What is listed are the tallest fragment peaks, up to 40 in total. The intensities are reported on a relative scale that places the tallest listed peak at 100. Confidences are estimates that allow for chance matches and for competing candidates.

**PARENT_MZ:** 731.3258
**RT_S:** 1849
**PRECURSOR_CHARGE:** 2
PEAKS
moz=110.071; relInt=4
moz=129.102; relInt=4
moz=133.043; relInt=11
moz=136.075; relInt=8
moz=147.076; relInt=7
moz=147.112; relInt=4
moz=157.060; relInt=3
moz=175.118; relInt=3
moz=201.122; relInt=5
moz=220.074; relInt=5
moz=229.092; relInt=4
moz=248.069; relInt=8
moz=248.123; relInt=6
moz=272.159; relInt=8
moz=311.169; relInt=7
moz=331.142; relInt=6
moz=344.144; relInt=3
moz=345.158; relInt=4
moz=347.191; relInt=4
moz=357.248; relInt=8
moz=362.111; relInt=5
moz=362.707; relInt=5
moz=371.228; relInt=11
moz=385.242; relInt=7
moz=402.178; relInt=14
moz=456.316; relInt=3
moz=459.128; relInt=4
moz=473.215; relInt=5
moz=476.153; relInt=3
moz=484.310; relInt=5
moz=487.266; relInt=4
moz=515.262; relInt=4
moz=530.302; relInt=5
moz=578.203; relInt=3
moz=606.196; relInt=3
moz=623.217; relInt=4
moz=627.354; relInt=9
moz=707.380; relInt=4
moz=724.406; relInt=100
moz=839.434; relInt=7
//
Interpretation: C[+57.0215]SNNFDPPGGLQR - 99%
Modified residues: carbamidomethylation on C1
Elemental formula: C60H92N20O21S
Precursor error: -6.6 ppm
Intensity explained: 57%
Measured neutral mass: 1460.637 Da
Annotated peaks: {"133.043": "a1", "175.118": "y1", "220.074": "a2", "229.092": "internal NN", "248.069": "b2", "362.111": "b3", "362.707": "y7^2", "459.128": "b4-NH3", "476.153": "b4", "530.302": "y5", "606.196": "b5-NH3", "623.217": "b5", "627.354": "y6", "707.380": "y7-NH3", "724.406": "y7", "839.434": "y8"}

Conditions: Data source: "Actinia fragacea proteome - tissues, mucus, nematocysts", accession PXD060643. Biological source: Actinia fragacea. Sample conditions: extract: SDT buffer protein extract, trypsin digest. Proteins were subjected to digestion with trypsin. Fragmentation was carried out by HCD, with Q Exactive HF as the instrument.